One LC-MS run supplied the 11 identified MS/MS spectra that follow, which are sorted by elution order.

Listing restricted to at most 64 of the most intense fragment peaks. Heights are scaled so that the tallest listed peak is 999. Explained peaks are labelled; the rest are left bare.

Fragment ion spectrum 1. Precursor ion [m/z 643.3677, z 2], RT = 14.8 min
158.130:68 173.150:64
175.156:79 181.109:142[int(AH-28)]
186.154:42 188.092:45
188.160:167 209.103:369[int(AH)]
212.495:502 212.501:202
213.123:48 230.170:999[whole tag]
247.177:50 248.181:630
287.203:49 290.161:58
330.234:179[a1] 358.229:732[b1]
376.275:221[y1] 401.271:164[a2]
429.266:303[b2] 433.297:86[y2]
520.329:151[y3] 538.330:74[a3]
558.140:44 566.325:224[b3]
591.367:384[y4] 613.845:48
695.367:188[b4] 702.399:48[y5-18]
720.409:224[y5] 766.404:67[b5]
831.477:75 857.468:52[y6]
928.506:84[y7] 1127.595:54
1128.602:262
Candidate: [+229.1629]-QAHEASGK[+229.1629] (prob. 99%)

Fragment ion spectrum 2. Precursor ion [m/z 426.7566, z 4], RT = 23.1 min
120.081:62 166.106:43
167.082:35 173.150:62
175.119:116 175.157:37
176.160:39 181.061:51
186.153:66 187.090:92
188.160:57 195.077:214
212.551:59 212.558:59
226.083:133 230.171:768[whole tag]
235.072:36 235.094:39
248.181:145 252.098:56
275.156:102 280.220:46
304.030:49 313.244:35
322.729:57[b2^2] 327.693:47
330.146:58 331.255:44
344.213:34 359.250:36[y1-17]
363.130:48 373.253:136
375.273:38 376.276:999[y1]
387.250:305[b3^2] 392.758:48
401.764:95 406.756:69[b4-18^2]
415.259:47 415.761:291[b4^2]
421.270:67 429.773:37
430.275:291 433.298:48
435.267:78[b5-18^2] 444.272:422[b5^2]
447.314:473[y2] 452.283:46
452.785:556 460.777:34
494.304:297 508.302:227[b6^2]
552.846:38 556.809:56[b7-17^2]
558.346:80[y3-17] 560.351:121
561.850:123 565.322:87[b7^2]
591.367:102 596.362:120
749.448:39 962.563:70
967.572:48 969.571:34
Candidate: [+229.1629]-K[+229.1629]GEGGQNQAK[+229.1629] (prob. 99%)

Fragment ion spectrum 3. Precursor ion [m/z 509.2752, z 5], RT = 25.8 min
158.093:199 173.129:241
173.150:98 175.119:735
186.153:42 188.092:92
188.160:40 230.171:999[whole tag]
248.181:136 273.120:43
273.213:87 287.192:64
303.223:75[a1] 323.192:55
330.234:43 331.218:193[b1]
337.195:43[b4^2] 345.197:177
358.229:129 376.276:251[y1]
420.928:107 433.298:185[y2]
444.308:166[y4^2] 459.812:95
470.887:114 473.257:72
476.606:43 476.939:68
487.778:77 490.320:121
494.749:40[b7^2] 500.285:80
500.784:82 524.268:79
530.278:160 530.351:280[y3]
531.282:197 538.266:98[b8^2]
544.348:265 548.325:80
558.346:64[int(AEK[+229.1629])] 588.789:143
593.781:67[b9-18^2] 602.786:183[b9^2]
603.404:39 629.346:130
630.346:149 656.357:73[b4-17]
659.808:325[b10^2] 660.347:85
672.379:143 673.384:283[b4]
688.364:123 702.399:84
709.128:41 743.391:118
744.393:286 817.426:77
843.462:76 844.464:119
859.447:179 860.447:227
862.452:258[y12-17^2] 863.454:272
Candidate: [+229.1629]-TRGEEEGSENHAEK[+229.1629]PGK[+229.1629] (prob. 99%)
Looks chimeric with: [+229.1629]-DQGVNVR (2+, m/z 508.79): y1 175.119, b2 473.257, b3 530.278, b4 629.346, y6 672.379, b5 743.391

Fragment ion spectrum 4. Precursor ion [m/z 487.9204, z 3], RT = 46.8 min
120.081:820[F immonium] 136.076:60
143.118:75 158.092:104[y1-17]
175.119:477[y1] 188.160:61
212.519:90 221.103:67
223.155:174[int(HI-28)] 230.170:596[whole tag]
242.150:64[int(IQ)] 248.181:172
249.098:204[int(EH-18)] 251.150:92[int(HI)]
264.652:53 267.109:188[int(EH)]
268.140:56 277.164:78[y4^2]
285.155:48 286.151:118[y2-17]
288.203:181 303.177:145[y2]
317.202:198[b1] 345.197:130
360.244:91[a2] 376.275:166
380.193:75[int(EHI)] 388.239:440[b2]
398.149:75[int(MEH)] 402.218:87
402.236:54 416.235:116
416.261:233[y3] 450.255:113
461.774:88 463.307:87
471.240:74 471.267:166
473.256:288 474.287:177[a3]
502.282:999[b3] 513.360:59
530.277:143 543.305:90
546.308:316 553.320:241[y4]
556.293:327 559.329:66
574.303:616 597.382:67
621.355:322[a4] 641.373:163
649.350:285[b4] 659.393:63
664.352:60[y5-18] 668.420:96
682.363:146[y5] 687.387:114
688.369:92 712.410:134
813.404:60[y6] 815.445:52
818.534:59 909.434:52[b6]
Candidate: [+229.1629]-SANFMEHIQR (prob. 99%)

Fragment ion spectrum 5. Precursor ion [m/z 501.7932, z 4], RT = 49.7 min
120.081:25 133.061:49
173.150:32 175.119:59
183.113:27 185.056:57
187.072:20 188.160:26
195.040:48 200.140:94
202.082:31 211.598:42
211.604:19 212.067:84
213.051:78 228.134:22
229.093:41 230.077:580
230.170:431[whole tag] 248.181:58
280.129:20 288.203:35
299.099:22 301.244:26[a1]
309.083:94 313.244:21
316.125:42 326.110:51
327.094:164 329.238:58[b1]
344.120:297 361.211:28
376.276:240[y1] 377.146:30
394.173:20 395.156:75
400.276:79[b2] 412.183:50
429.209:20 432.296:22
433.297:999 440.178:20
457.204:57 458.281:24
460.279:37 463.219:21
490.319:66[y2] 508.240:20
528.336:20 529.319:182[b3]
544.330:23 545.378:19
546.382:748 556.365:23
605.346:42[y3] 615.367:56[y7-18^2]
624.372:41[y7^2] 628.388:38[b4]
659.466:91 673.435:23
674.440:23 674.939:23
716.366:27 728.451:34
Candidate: [+229.1629]-VAEVEGEK[+229.1629]VDNK[+229.1629] (prob. 90%)

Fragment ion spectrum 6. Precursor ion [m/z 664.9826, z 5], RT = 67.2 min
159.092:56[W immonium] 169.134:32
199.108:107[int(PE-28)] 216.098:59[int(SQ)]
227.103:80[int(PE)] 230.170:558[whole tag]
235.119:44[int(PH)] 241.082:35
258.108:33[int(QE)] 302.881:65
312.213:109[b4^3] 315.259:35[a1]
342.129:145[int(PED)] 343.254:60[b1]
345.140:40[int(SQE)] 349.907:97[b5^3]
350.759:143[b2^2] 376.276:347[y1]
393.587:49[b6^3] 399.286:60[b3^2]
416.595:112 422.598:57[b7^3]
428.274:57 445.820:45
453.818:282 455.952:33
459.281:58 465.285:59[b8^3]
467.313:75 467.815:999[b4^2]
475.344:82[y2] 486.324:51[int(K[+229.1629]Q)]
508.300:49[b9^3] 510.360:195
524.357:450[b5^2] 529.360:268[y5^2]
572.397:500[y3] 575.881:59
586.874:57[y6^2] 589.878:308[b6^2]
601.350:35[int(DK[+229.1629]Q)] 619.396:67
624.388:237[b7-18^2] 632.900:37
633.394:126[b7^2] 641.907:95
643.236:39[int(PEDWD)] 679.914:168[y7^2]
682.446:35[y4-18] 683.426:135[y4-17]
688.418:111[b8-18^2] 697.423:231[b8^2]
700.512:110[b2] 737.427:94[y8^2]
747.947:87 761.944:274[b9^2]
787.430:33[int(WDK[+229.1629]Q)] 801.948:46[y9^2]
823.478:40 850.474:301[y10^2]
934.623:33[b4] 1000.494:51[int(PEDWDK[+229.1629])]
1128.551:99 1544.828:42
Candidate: [+229.1629]-IK[+229.1629]PHLMSQEVPEDWDK[+229.1629]QPVK[+229.1629] (prob. 99%)

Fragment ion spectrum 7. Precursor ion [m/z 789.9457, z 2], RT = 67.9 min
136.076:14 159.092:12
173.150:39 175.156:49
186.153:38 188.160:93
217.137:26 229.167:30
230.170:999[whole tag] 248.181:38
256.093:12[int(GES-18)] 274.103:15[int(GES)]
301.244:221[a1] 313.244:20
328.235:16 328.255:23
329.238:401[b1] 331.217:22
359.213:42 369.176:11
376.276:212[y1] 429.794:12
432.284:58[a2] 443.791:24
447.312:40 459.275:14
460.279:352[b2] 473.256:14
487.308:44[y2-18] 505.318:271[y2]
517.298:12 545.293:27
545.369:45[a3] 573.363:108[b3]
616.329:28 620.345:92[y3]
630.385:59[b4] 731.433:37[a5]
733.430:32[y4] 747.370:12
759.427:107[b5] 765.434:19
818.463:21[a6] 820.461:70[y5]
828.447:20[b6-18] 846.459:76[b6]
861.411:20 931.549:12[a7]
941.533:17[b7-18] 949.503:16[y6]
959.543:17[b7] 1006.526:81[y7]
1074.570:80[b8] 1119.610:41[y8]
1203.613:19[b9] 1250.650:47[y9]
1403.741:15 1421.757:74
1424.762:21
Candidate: [+229.1629]-VMIGESIDEK[+229.1629] (prob. 99%)

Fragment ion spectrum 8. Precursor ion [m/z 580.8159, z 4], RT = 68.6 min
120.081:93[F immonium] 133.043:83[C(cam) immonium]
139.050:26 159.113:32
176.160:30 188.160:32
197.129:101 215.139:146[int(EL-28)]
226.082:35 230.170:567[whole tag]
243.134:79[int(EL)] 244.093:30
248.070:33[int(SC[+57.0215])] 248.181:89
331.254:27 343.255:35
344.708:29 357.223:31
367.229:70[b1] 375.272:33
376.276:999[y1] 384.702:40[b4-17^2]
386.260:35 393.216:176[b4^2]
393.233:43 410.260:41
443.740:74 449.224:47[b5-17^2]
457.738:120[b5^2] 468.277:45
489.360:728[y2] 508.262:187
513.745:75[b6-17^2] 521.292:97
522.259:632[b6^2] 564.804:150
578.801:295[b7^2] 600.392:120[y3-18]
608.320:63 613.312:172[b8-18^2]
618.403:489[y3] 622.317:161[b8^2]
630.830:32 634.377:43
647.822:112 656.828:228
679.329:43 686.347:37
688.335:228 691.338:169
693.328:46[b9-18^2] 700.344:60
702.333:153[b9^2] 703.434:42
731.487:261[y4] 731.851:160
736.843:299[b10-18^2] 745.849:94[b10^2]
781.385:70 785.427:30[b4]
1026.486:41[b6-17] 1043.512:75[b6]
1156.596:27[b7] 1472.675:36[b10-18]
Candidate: [+229.1629]-HFRDEELSC[+57.0215]SVLELK[+229.1629] (prob. 99%)

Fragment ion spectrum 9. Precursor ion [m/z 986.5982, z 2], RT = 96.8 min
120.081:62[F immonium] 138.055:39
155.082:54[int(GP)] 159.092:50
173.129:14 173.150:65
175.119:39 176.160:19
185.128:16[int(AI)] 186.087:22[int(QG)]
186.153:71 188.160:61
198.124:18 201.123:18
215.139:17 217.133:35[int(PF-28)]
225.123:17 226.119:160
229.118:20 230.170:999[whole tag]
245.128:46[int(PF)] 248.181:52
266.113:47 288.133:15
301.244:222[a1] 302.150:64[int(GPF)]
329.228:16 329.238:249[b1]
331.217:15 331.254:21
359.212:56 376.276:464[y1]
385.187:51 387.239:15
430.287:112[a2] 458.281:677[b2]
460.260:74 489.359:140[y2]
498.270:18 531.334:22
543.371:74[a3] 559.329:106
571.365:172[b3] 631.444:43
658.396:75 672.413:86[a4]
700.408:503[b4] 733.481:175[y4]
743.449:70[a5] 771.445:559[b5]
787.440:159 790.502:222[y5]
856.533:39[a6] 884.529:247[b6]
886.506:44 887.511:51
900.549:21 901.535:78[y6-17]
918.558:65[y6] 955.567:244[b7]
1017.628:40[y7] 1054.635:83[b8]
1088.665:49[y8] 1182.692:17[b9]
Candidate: [+229.1629]-VEIEAIAVQGPFIK[+229.1629] (prob. 99%)

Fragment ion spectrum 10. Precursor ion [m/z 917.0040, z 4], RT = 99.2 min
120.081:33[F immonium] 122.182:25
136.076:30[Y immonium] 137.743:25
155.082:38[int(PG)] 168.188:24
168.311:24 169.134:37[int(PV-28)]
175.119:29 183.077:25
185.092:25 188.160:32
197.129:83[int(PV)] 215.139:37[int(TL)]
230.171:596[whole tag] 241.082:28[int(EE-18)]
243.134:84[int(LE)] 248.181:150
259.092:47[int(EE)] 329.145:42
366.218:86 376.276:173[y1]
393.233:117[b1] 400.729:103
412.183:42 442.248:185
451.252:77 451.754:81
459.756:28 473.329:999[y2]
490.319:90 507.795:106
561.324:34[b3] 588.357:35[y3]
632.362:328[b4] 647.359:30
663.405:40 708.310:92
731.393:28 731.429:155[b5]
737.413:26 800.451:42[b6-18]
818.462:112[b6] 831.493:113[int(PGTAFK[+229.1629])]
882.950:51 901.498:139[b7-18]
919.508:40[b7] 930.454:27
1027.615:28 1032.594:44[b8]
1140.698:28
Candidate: [+229.1629]-YPAAVSTLEEMAPGTAFK[+229.1629]PVIGDSSVDPK[+229.1629] (prob. 90%)

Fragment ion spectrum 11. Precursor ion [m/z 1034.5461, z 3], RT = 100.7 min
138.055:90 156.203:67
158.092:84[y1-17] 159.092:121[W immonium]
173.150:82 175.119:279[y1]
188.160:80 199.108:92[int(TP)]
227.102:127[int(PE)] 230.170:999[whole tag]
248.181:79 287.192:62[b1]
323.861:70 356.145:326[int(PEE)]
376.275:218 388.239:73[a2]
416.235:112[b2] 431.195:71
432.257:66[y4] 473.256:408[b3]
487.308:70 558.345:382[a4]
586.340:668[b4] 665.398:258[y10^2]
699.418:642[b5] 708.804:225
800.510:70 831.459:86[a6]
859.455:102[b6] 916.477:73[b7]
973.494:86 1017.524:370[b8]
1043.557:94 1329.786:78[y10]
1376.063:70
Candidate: [+229.1629]-GEGILC[+57.0215]GTPEEVWDC[+57.0215]IK[+229.1629]PVASGLR (prob. 90%)

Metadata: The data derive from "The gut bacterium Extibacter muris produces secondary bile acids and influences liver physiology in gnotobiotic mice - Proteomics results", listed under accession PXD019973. The sample analysed here came from Mus musculus. Liver lysed in urea/CHAPS buffer, desalted, TMT-10-plex labelled; nano-UPLC (C18, 150 min gradient) on Q Exactive HF; search against mouse UniProt in ProteomeDiscoverer 2.2. Digestion protease: trypsin. The instrument was Q Exactive HF.